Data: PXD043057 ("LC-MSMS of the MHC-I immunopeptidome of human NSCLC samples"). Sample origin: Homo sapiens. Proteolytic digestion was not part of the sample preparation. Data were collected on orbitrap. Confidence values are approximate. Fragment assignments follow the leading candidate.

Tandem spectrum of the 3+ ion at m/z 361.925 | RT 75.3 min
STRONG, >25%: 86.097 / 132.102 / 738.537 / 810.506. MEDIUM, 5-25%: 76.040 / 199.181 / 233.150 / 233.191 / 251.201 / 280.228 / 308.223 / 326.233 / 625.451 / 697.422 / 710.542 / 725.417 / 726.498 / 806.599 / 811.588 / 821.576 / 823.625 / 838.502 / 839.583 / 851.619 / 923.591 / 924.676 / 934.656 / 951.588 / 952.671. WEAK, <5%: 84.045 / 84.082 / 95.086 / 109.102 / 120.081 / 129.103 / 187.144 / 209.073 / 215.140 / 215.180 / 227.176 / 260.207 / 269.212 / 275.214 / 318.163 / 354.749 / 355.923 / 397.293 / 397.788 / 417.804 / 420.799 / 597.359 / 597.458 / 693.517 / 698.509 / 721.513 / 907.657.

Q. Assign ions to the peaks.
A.
* 84.082 = imm. K-NH3
* 86.097 = imm. L/I
* 132.102 = y1
* 215.140 = y2-H2O
* 233.150 = y2
* 355.923 = p-H2O³⁺
* 417.804 = b7-NH3²⁺
* 597.458 = a5
* 625.451 = b5
* 710.542 = a6
* 721.513 = b6-NH3
* 738.537 = b6
* 823.625 = a7
* 851.619 = b7
* 924.676 = a8
* 934.656 = b8-H2O
* 952.671 = b8

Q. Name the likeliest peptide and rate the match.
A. KRKVLILTL, probability 0.98

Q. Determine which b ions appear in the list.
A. b5, b6, b7 and b8.

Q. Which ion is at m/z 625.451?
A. The peak at m/z 625.451 is the ion b5, which here means the first 5 residues (KRKVL), charge 1+.

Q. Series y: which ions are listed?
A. y1 and y2.

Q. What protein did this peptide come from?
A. Alpha-1,6-mannosyl-glycoprotein 2-beta-N-acetylglucosaminyltransferase (MGAT2, Q10469), residues 7 to 15.